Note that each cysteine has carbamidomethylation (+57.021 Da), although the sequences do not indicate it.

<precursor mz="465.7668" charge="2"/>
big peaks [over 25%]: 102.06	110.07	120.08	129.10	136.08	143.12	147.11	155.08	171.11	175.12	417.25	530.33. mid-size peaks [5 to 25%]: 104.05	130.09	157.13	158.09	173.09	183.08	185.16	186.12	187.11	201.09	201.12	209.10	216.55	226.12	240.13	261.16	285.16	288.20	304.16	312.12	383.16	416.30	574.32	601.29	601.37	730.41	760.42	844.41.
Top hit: AVSVAEINK - 99%
Calculated mass: 929.5182 Da
Precursor mass error: +0.9 ppm
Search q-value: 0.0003
Protein's organism: Homo sapiens
Residues the ladder does not order: A1-V2, S3-V4, A5-I7
Peak assignments: 143.12 [a(2)], 129.10 [y(1)-18], 102.06 [imm(E)], 147.11 [y(1)], 171.11 [b(2)], 760.42 [y(7)], 130.09 [y(1)-17], 261.16 [y(2)], 574.32 [y(5)], 240.13 [b(3)-18]

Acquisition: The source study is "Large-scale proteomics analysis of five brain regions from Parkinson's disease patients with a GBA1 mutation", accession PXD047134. Sample origin: Homo sapiens. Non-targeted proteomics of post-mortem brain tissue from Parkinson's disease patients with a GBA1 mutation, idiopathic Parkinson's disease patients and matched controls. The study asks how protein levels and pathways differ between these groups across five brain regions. Tissue lysed in 5% SDS, S-Trap digestion with trypsin, nanoUPLC C18 (T3 HSS) 150 min gradient, Q Exactive HFX, data-dependent acquisition Top20. Protein cleavage by trypsin. For these spectra the fragmentation method was HCD.